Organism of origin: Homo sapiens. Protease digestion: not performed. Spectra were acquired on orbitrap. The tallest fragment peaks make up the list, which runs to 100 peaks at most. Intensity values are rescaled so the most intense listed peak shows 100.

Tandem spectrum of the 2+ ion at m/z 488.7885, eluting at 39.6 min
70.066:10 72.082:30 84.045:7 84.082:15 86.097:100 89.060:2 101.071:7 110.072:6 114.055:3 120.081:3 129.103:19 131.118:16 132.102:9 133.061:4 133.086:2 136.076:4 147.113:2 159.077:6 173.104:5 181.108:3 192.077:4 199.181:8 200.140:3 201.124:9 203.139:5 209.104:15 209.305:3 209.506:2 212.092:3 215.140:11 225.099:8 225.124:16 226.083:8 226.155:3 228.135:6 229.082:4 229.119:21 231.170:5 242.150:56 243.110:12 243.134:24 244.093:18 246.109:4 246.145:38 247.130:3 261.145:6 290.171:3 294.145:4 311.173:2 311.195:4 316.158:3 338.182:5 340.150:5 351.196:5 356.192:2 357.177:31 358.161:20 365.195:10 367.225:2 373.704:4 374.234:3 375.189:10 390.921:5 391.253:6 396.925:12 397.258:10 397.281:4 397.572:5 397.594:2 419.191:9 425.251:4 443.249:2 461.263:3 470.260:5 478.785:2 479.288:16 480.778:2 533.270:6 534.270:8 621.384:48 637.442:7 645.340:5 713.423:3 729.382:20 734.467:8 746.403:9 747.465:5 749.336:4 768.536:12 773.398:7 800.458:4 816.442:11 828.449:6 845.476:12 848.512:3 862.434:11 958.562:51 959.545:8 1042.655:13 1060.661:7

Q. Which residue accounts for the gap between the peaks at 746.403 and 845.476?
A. Measured gap 99.073 versus residue mass 99.068: a match to valine (V).

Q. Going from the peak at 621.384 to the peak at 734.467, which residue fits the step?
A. For a gap of 113.083, the match is leucine or isoleucine (L/I), with residue mass 113.084.

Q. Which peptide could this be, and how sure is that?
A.
1. QNIPRHVL	probable

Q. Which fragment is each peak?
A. 70.07 Imm-P | 72.08 Imm-V | 84.05 Imm-Q-NH3 | 86.10 Imm-L/I | 101.07 a1 | 110.07 Imm-H | 132.10 y1 | 225.10 b2-H2O | 226.08 b2-NH3 | 231.17 y2 | 243.11 b2 | 311.20 y5²⁺ | 338.18 b3-H2O | 356.19 b3 | 365.20 b6-NH3²⁺ | 373.70 b6²⁺ | 621.38 y5 | 729.38 b6-NH3 | 734.47 y6 | 746.40 b6 | 828.45 b7-NH3 | 845.48 b7 | 848.51 y7

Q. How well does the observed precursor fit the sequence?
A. The calculated m/z is 488.7880, so the error is +1.1 ppm.

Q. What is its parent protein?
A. Large subunit GTPase 1 homolog (LSG1, Q9H089), residues 476 to 483.